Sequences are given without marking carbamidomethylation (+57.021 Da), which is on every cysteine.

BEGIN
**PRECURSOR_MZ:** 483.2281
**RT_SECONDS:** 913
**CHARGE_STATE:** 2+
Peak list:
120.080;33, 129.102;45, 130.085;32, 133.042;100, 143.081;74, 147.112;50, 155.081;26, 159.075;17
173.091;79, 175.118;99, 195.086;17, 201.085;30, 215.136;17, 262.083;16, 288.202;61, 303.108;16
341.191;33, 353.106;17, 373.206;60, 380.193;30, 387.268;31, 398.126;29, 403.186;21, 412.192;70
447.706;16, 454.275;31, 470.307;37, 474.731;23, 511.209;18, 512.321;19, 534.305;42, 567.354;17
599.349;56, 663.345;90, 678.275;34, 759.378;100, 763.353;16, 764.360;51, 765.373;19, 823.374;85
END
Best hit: AACEM(+15.99)VIR [90%]
Modifications: oxidation on M5
Molecular formula: C38H68N12O13S2
Theoretical neutral mass: 964.4470 Da
Cleavages seen: 7 of 7
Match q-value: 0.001
Protein match: dTDP-D-glucose 4,6-dehydratase (bus-5, Q20697)
Species: Caenorhabditis elegans
Assigned peaks: imm C(cam) (133.042) | y6-CH4SO (759.378) | y1 (175.118) | y5 (663.345) | y6 (823.374) | b2 (143.081) | y6²⁺ (412.192) | y2 (288.202) | y5-CH4SO (599.349) | y4 (534.305) | y4-CH4SO (470.307) | y3 (387.268) | y6-CH4SO²⁺ (380.193) | y6-H2O²⁺ (403.186) | b3 (303.108) | y7²⁺ (447.706)

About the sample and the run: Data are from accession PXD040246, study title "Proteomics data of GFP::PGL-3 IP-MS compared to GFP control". Taxonomy: Caenorhabditis elegans. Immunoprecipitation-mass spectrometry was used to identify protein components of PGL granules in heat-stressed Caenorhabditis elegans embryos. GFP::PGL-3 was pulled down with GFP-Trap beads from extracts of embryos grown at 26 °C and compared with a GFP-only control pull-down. Sample conditions: material: embryos; treatment: heat stress (26 °C); extract: GFP-Trap immunoprecipitation. Proteins were proteolysed with trypsin. Data were collected with HCD fragmentation on Orbitrap Exploris 480.